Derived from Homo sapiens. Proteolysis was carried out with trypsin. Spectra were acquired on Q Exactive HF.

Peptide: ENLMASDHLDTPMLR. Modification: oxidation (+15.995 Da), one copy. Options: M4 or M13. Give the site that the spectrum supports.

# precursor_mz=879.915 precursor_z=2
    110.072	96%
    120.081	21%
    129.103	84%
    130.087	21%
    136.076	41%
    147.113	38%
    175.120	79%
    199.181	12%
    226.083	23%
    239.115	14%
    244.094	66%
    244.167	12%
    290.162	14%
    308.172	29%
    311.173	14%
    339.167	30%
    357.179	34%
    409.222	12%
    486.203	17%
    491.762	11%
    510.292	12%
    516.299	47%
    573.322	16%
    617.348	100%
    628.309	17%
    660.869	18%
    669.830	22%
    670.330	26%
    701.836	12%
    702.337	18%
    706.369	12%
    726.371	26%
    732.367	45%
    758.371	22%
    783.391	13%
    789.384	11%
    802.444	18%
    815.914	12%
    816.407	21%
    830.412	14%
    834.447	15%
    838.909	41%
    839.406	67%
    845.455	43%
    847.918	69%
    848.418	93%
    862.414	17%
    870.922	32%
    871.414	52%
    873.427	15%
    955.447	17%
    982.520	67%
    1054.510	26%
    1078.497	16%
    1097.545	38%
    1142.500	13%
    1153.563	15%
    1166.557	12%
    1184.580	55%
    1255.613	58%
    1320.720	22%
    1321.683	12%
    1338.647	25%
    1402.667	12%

Ion evidence (y5 at 617.348, y8 at 982.520 and y11 at 1255.613) fits M4, not M13. It sits on M4: ENLM[Oxidation]ASDHLDTPMLR.

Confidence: 99%
Peak identities:
110.07	immonium H
175.12	y1
226.08	b2-H2O
244.09	b2
339.17	b3-H2O
357.18	b3
486.20	b4-H2O
491.76	y8^2
516.30	y4
617.35	y5
628.31	y11^2
669.83	y12-CH4SO^2
670.33	y12-CH4SO^2 13C
701.84	y12^2
702.34	y12^2 13C
726.37	y13-CH4SO^2
732.37	y6
758.37	y13^2
845.46	y7
847.92	precursor-CH4SO^2
848.42	precursor-CH4SO^2 13C
982.52	y8
1097.55	y9
1166.56	y10-H2O
1184.58	y10
1255.61	y11
1338.65	y12-CH4SO
1402.67	y12